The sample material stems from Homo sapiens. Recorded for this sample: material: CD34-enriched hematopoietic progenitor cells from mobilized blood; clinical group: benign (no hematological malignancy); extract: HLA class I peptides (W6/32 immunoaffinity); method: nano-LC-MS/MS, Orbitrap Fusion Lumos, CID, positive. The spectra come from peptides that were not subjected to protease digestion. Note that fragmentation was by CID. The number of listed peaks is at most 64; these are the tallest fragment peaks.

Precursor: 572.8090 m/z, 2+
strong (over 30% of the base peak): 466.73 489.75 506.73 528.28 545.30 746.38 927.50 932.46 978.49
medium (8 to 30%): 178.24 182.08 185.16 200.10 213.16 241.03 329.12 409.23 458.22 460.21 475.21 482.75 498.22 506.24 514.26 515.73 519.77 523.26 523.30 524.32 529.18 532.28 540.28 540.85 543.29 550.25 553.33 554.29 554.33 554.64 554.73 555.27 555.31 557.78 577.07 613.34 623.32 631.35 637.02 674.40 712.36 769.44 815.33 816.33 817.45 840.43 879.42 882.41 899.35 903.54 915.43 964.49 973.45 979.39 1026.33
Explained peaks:
m/z 532.28: y5
m/z 631.35: y6 +V
m/z 746.38: y7 +D
m/z 932.46: y8 +W
m/z 466.73: y8(2+)
m/z 213.16: b2 +VL
m/z 514.26: b4 +WD
m/z 613.34: b5 +V
m/z 769.44: b6 +R
m/z 927.50: b8 +SA
m/z 528.28: b9(2+) +Q
m/z 200.10: y2-18
m/z 915.43: y8-17
m/z 458.22: y8-17(2+)
m/z 519.77: b9-17(2+)
m/z 185.16: a2
Possible identities: {"VLWDVRSAQA": 0.99}
Modified residues: none; Error: -0.2 ppm; Matched intensity: 36%; Bonds covered: 7 of 9; Source protein: DDB1- and CUL4-associated factor 1 (DCAF1, Q9Y4B6); Location: 1242-1251; Protein's organism: Homo sapiens; Measured neutral mass: 1143.603 Da; Order not fixed by the main ion series: V1-L2, S7-A8